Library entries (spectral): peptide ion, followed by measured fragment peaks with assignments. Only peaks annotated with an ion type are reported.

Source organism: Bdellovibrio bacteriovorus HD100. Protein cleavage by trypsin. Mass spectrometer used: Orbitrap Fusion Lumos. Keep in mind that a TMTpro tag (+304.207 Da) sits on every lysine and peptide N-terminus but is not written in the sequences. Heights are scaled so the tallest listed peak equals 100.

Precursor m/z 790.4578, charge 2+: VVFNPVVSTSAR
• 305.213 — 29 [whole tag]
• 316.160 — 8 [y3-NH3]
• 333.187 — 10 [y3]
• 376.287 — 46 [a1]
• 383.229 — 5 [PVVS internal]
• 404.282 — 100 [b1]
• 434.236 — 6 [y4]
• 503.351 — 43 [b2]
• 521.265 — 11 [y5]
• 620.336 — 11 [y6]
• 650.420 — 24 [b3]
• 736.464 — 8 [a4]
• 764.461 — 73 [b4]
• 781.454 — 22 [precursor-H2O^2+]
• 781.946 — 18 [precursor-NH3^2+]
• 799.430 — 14 [y8-NH3]
• 816.456 — 55 [y8]
• 861.518 — 6 [b5]
• 913.476 — 9 [y9-NH3]
• 930.496 — 30 [y9]
• 960.584 — 15 [b6]
• 1077.568 — 54 [y10]
• 1176.634 — 92 [y11]
Reliability: 0.99

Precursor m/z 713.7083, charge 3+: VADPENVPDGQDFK
• 213.086 — 7 [DP internal]
• 227.102 — 7 [PE internal]
• 244.092 — 1 [EN internal]
• 270.108 — 4 [PDG internal]
• 305.213 — 6 [whole tag]
• 323.134 — 3 [PEN-H2O internal]
• 341.145 — 18 [PEN internal]
• 376.287 — 4 [a1]
• 398.166 — 7 [PDGQ internal]
• 404.282 — 15 [b1]
• 440.213 — 2 [PENV internal]
• 451.319 — 32 [y1]
• 475.318 — 11 [b2]
• 513.193 — 9 [PDGQD internal]
• 555.789 — 22 [y7^2+]
• 590.345 — 100 [b3]
• 598.387 — 23 [y2]
• 687.396 — 4 [b4]
• 695.405 — 2 [y3-H2O]
• 788.444 — 2 [a5]
• 816.439 — 27 [b5]
• 824.444 — 1 [y4-NH3]
• 841.468 — 2 [y4]
• 898.493 — 11 [y5]
• 902.487 — 4 [a6]
• 930.483 — 29 [b6]
• 1013.520 — 7 [y6]
• 1029.551 — 11 [b7]
• 1093.554 — 3 [y7-NH3]
• 1110.572 — 23 [y7]
• 1435.690 — 1 [y10-NH3]
• 1436.697 — 2 [y10-NH3 M+1]
Reliability: 0.99